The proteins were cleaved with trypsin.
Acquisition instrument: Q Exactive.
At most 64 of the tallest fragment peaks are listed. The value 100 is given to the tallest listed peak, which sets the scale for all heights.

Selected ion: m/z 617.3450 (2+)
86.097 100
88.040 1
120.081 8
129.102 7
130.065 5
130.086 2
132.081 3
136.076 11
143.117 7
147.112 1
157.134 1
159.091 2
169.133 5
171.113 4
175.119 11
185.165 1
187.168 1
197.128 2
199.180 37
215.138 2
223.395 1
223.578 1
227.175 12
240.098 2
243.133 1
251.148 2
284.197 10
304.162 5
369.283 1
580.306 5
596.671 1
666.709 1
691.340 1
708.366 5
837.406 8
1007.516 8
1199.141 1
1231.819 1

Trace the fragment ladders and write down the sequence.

At charge 2+, a precursor m/z of 617.3450 gives a neutral mass of 1232.675 Da.

Starting from water plus a proton (19.018), the y series reads from the C-terminus:
y1 175.119: +156.101 = R
y2 304.162: +129.043 = E
y4 580.306: +276.144 = maybe L/I + Y; order not shown
y5 708.366: +128.060 = Q
y6 837.406: +129.040 = E
y8 1007.516: +170.110 = maybe A + V, or G + L/I; order not shown
What remains between the final y ion and the whole peptide (MH+)? 226.17 = maybe L/I + L/I

From a start of one proton (1.007), the b ions read from the N-terminal end:
b2 227.175: +226.168 = maybe L/I + L/I
b3 284.197: +57.022 = G

b 284.197 plus y 837.406 differs from the neutral mass plus two protons by 113.09 = L/I

The steps fix (226.168 Da)GLEQ(276.144 Da)ER, where a mass stands for residues that they leave open. L is written for L/I.

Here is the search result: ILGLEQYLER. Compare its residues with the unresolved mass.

226.168: IL, 226.168 by calculation
276.144: YL, 276.147 by calculation
The peptide's calculated mass is 1232.676 Da.

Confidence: secure, 99%
Ions assigned: Imm-L/I = 86.097, Imm-Y = 136.076, internal LG-CO = 143.117, internal LG = 171.113, y1 = 175.119, a2 = 199.180, internal LE-CO = 215.138, b2 = 227.175, internal LE = 243.133, b3 = 284.197, y2 = 304.162, y4 = 580.306, y5-NH3 = 691.340, y5 = 708.366, y6 = 837.406, y8 = 1007.516